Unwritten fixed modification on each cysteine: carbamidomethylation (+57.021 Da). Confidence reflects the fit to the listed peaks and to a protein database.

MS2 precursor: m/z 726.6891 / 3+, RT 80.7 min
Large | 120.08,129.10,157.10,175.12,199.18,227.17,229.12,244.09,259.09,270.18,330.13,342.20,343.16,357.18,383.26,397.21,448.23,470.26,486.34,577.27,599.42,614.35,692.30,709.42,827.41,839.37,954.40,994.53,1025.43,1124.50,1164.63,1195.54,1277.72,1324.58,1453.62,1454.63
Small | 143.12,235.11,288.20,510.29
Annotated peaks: 175.12: y1; 288.20: y2; 448.23: y3; 577.27: y4; 692.30: y5; 839.37: y6; 954.40: y7; 1025.43: y8; 1124.50: y9; 1195.54: y10; 1324.58: y11; 1453.62: y12; 157.10: b1; 270.18: b2; 383.26: b3; 129.10: a1; 199.18: LL-28 internal; 227.17: LL internal; 229.12: LD internal; 244.09: DQ internal; 259.09: EE internal; 330.13: EEA internal; 342.20: LLD internal; 343.16: DQV internal; 357.18: LDQ internal; 470.26: LLDQ internal; 120.08: imm F; 1454.63: y12 M+1
What it could be: {"[+43.0058]-ILLDQVEEAVADFDECIR": "99%"}
Modifications: carbamylation on the N-terminus | Elemental formula: C93H148N24O34S | Calculated monoisotopic mass: 2177.0310 Da | Mass error: +6.6 ppm | Matched intensity: 86% | Bonds covered: 15 of 17 | Protein's organism: Homo sapiens

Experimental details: The biological material was derived from Homo sapiens. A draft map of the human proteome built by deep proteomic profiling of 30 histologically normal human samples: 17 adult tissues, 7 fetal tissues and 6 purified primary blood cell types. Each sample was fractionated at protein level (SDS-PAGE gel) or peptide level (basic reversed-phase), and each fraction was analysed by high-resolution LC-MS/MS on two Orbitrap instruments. The sample: clinical group: histologically normal; time: fetal; material: testis; extract: basic reversed-phase peptide fractionation; method: basic reversed-phase fractionation, LTQ Orbitrap Elite; fraction: 14. Peptides were produced with trypsin as the protease. Fragmentation was done with HCD.